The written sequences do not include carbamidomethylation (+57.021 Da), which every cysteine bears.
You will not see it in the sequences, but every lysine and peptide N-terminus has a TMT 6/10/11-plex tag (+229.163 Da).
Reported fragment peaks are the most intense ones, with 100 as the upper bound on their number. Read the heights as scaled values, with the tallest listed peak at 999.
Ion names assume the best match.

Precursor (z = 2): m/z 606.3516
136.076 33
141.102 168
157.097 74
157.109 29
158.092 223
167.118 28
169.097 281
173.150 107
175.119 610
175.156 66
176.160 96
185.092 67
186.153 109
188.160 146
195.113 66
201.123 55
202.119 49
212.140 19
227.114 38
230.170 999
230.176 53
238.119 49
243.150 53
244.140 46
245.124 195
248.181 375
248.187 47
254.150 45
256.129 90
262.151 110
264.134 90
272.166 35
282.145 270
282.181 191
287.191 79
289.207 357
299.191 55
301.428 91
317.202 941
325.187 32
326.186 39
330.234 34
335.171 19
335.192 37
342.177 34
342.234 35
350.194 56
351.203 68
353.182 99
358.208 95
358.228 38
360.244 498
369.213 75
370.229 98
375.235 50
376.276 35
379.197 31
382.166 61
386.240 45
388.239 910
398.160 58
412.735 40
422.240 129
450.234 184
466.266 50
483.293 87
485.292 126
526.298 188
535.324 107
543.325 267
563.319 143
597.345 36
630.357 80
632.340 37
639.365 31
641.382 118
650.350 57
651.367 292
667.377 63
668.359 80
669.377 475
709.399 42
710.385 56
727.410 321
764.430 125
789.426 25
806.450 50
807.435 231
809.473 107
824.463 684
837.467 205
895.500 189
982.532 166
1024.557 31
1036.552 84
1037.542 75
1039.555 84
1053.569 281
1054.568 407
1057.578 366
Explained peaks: {"int. AP-CO": 141.102, "int. PS-CO": 157.097, "y(1)-H2O": 157.109, "y(1)-NH3": 158.092, "int. PP-CO": 167.118, "int. AP": 169.097, "y(1)": 175.119, "int. PS": 185.092, "int. PP": 195.113, "int. LS": 201.123, "intact tag": 230.170, "int. SPA-H2O": 238.119, "y(2)-H2O": 244.140, "y(2)-NH3": 245.124, "int. SPA": 256.129, "y(2)": 262.151, "int. PPS-H2O": 264.134, "y(5)^2": 272.166, "int. PPS": 282.145, "int. PAL": 282.181, "a(1)": 289.207, "b(1)": 317.202, "int. APPS": 353.182, "y(3)-NH3": 358.208, "a(2)": 360.244, "int. SPAL": 369.213, "b(2)-H2O": 370.229, "y(3)": 375.235, "int. PPSP": 379.197, "b(2)": 388.239, "y(8)^2": 412.735, "int. PPSPA": 450.234, "int. PSPAL": 466.266, "b(3)": 485.292, "y(5)-NH3": 526.298, "y(5)": 543.325, "int. PPSPAL": 563.319, "parent-H2O^2": 597.345, "y(6)": 630.357, "a(5)": 641.382, "b(5)-H2O": 651.367, "b(5)": 669.377, "y(7)-H2O": 709.399, "y(7)-NH3": 710.385, "y(7)": 727.410, "y(8)-H2O": 806.450, "y(8)-NH3": 807.435, "a(7)": 809.473, "y(8)": 824.463, "b(7)": 837.467, "y(9)": 895.500}
Proposed sequence: SAPPSPALSR
ID confidence: almost certain, 99%
Not ruled out: none
PTMs: only the fixed ones | Molecular formula: C50[13C]4H91N14[15N]O16 | Calculated mass: 1210.6873 Da | Error: +1.1 ppm | Bond coverage: 8 of 9 | Protein: Regulating synaptic membrane exocytosis 2 (Rims2, D9HP81) | Organism: Mus musculus

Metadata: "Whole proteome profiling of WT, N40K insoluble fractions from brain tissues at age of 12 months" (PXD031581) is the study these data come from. Origin (species): Mus musculus. Experimental condition: run type: fraction series; material: hippocampus; time: 12 months of age; extract: RIPA-insoluble fraction (8 M urea, 2% SDS); tmt mix: wild type and N40K transgenic; fraction: 34. Digestion of the proteins employed trypsin. Instrument used: Q Exactive HF. Fragmentation used: HCD.